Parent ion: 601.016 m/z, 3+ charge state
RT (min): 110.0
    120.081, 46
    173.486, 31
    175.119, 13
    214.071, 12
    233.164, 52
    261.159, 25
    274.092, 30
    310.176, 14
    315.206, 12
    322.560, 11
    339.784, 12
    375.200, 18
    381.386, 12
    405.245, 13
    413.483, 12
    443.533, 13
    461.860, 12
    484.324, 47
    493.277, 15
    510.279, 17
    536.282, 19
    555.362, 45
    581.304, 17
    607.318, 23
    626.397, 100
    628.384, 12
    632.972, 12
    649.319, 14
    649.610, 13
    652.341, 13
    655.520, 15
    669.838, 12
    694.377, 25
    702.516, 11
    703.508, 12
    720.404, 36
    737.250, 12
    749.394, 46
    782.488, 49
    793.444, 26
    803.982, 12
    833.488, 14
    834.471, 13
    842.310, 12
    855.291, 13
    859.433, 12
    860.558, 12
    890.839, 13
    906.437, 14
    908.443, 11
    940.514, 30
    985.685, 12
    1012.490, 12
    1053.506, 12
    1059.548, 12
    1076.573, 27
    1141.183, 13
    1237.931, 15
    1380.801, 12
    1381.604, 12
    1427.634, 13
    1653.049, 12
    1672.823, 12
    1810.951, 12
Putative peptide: NPPVQALLDAGVAAPLVR, probability 0.99
PTMs: none | Elemental formula: C81H137N23O23 | Share of listed intensity explained: 32% | Bonds covered: 10 of 17 | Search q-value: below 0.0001 | Protein's organism: Chlamydomonas reinhardtii
Labelled peaks: {"y6": 626.397, "y8": 782.488, "y4": 484.324, "y5": 555.362, "b7": 720.404, "b11": 1076.573, "b6": 607.318, "b5": 536.282, "internal PPVQA": 493.277, "b8": 833.488, "y1": 175.119, "b11-17": 1059.548}

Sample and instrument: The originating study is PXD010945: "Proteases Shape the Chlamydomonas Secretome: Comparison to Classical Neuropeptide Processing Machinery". Source species: Chlamydomonas reinhardtii. Soluble mating secretome separated by SDS-PAGE, gel slices in-gel digested with trypsin; nanoUPLC C18 reversed-phase, 3-35% acetonitrile gradient, Orbitrap Fusion DDA; Mascot search. Sample conditions: material: soluble secretome of mating gametes; extract: SDS-PAGE gel slice, tryptic digest. Proteins were digested with trypsin. The measurements were made on Orbitrap Fusion.